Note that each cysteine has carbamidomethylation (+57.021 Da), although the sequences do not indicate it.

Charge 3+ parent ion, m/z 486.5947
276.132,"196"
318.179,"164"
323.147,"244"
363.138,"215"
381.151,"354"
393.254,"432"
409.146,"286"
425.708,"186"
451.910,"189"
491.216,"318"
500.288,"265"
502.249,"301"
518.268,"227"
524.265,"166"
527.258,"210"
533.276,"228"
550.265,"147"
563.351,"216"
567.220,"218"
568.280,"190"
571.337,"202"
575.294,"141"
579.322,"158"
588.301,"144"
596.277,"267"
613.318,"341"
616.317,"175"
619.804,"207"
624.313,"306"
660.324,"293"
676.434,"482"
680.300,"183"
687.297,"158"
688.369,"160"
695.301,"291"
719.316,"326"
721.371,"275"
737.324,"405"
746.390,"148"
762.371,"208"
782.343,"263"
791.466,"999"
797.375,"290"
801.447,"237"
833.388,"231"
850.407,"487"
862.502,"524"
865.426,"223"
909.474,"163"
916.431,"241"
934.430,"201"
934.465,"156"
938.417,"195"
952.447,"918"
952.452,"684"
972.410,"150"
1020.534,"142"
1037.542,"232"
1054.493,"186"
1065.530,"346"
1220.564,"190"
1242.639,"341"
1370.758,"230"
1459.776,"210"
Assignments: 318.179 [int. GIF], 323.147 [int. NHA], 363.138 [int. ENH-H2O], 381.151 [int. ENH], 393.254 [y(3)], 500.288 [y(9)++], 524.265 [b(10)-H2O++], 533.276 [b(10)++], 563.351 [y(5)], 568.280 [a(5)], 596.277 [b(5)], 613.318 [y(11)-NH3++], 676.434 [y(6)], 782.343 [b(7)], 791.466 [y(7)], 862.502 [y(8)], 934.430 [b(9)-H2O], 952.447 [b(9)], 1037.542 [a(10)], 1065.530 [b(10)], 1242.639 [y(11)], 1370.758 [y(12)]
Leading candidate: SKENHADLGIFVK 99%
PTMs: none
Backbone bonds with an ion: 9 of 12
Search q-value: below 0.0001
Source protein: Partitioning defective 3 homolog (Pard3, Q99NH2)
Protein's organism: Mus musculus
Order not shown by the fragments: E3-N4, F11-K13

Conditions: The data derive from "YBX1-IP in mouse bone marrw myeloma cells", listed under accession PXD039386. The biological source of the sample is Mus musculus. Enzyme used for proteolysis: trypsin. How were the spectra acquired? On Q Exactive HF, using CID.